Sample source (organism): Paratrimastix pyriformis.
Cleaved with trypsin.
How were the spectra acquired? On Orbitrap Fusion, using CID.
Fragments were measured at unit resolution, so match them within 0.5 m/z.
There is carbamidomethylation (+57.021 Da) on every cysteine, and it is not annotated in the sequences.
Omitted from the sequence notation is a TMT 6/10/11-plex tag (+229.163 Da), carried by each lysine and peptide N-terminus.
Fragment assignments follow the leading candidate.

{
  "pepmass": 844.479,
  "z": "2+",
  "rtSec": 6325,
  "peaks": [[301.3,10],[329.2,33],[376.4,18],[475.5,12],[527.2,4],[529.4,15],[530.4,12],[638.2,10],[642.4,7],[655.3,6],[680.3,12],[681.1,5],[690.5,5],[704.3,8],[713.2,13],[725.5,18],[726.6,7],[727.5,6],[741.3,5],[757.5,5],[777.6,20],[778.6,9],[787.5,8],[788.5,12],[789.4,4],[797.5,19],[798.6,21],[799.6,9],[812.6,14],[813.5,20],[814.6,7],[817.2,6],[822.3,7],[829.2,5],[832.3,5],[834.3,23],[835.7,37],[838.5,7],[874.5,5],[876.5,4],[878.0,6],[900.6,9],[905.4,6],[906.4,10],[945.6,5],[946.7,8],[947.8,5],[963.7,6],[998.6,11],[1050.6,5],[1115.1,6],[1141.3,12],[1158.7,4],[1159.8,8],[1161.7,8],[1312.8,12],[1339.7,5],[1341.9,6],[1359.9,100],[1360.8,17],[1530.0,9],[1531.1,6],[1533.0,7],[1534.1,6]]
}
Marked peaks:
mz,ion
376.4,y(1) +K
475.5,y(2) +V
638.2,y(3) +Y
725.5,y(4) +S
838.5,y(5) +L
998.6,y(6) +C
1161.7,y(7) +Y
1359.9,y(9) +PT
680.3,y(9)^2+
329.2,b(1) +V
527.2,b(3) +PT
690.5,b(4) +Y
963.7,b(6) +CL
1050.6,b(7) +S
1312.8,b(9) +YV
1341.9,y(9)-H2O
945.6,b(6)-H2O
301.3,a(1)
835.7,precursor-H2O^2+
726.6,y(4) isotope
1360.8,y(9) isotope
Plausible peptides:
1) VPTYCLSYVK, confident
Formula: C73[13C]8H128N14[15N]2O20S; Monoisotopic mass: 1686.9421 Da; Bond coverage: 8 of 9; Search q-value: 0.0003; Protein match: Transmembrane 9 superfamily member (PAPYR_4064, A0ABQ8ULA8); Protein positions: 85-94; Species: Paratrimastix pyriformis